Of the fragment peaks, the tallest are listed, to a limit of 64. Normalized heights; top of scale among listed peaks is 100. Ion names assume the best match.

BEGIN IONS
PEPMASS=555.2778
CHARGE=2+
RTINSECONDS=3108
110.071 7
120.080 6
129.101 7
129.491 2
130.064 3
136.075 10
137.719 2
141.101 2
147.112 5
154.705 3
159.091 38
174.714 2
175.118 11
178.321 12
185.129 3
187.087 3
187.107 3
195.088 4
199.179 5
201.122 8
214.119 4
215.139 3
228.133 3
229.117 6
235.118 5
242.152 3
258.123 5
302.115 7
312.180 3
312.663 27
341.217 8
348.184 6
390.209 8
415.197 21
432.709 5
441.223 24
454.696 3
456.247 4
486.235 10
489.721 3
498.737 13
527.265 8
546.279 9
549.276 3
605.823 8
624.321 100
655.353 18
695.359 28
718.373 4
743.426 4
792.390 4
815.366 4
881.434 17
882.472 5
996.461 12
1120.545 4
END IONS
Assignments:
624.32 y5
159.09 Imm-W
695.36 y6
312.66 y5(2+)
441.22 y7(2+)
415.20 b3
881.43 y7
498.74 y8(2+)
996.46 y8
175.12 y1
486.24 b4
546.28 precursor-18(2+)
201.12 a2
390.21 y3
527.27 y4
302.12 int DW
110.07 Imm-H
348.18 y6(2+)
229.12 b2
258.12 int WA
235.12 int PH
432.71 y7-17(2+)
Peptide candidates:
* IDWAPHTNR (99%)
Chemical formula: C49H72N16O14
Calculated mass: 1108.5414 Da
Mass error: -0.3 ppm
Precursor neutral mass: 1108.541 Da
Specificity: one end was not made by the enzyme
Order not shown by the fragments: T7-N8

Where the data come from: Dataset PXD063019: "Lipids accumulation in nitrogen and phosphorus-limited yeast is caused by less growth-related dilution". The study's record names Yarrowia lipolytica and Rhodotorula toruloides. The sample: strain: IFO0880; material: cells; method: label-free data-dependent acquisition, Orbitrap Fusion Lumos. The digest was prepared with trypsin. Fragmentation = HCD.